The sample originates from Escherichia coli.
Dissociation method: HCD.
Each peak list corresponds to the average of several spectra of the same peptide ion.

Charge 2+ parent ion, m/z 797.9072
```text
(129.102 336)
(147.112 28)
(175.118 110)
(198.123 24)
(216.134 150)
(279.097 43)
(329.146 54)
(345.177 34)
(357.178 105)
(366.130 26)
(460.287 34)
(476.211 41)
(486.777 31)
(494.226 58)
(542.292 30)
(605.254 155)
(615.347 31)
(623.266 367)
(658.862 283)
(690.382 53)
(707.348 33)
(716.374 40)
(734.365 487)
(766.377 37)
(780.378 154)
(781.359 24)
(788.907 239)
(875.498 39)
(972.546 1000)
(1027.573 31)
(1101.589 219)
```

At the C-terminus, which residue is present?
Arginine [R].

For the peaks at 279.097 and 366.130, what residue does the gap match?
The spacing of 87.033 matches serine (S), whose residue mass is 87.032.

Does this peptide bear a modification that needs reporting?
No reportable modification.

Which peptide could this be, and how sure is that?
#1 YDSKEPGKTELATR (confidence 0.99)

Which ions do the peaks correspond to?
y1 (175.118), int(SK-H2O) (198.123), int(SK) (216.134), b2 (279.097), int(SKE) (345.177), b3 (366.130), y4 (460.287), b4-H2O (476.211), y9++ (486.777), b4 (494.226), y10-H2O++ (542.292), b5-H2O (605.254), y11++ (615.347), b5 (623.266), y12++ (658.862), y6 (690.382), y13++ (716.374), precursor-H2O++ (788.907), y8 (875.498), y9 (972.546), y10 (1101.589)

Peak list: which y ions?
y1, y4, y6, y8, y9, y10, y11, y12 and y13.

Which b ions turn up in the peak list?
b2, b3, b4 and b5.